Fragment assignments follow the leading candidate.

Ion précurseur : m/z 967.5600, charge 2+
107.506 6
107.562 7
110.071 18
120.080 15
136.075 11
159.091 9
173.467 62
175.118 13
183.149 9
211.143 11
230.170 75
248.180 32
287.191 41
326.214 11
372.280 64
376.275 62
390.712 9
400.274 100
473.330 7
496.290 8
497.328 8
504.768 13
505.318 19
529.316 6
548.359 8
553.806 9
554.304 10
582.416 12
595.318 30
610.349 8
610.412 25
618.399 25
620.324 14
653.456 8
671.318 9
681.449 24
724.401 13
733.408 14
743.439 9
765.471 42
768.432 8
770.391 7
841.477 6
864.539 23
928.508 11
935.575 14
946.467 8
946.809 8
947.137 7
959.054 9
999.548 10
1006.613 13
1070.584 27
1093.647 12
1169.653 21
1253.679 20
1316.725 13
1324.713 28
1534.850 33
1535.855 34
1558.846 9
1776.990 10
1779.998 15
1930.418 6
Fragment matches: 376.275 is y1 +K[+229.1629], 505.318 is y2 +E, 618.399 is y3 +L, 765.471 is y4 +F, 864.539 is y5 +V, 935.575 is y6 +A, 1006.613 is y7 +A, 1093.647 is y8 +S, 1253.679 is y9 +C[+57.0215], 1324.713 is y10 +A, 1534.850 is y12 +PI, 287.191 is b1 +[+229.1629]-G, 400.274 is b2 +L, 497.328 is b3 +P, 610.412 is b4 +I, 681.449 is b5 +A, 841.477 is b6 +C[+57.0215], 928.508 is b7 +S, 999.548 is b8 +A, 1070.584 is b9 +A, 1169.653 is b10 +V, 1316.725 is b11 +F, 1558.846 is b13 +LE, 372.280 is a2, 582.416 is a4, 653.456 is a5, 959.054 is p-NH3 2+, 183.149 is internal LP-CO, 211.143 is internal LP, 120.080 is immonium F, 230.170 is tag ion, 1535.855 is y12 13C
First choice: [+229.1629]-GLPIAC[+57.0215]SAAVFLEK[+229.1629]
Estimated probability: 0.99
Molecular formula: C83[13C]8H150N18[15N]2O23S; Explained intensity: 67%; Bond coverage: 13 of 13; Protein's organism: Chaetomium thermophilum; Precursor neutral mass: 1933.105 Da; Residues the ladder does not order: none

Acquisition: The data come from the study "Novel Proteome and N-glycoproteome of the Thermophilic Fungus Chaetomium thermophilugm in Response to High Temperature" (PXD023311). The sample derives from Thermochaetoides thermophila. Sample details: strain: CGMCC 3.17990; material: mycelium; medium: CCM medium; time: 3 days growth; temperature: 30, 50 and 55 °C mixed in one TMT set; fraction: 2. The digesting enzyme was trypsin. Recorded with HCD fragmentation (instrument: Q Exactive Plus).